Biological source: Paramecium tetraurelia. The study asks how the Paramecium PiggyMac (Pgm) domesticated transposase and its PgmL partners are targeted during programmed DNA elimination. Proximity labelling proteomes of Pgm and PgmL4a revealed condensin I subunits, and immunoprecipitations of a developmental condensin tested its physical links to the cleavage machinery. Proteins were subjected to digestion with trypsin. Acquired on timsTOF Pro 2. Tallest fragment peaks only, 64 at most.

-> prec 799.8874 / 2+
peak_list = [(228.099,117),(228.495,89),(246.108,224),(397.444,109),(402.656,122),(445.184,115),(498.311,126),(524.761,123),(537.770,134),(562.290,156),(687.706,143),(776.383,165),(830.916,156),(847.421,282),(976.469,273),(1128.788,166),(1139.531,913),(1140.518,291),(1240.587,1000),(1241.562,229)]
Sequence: no peptide assigned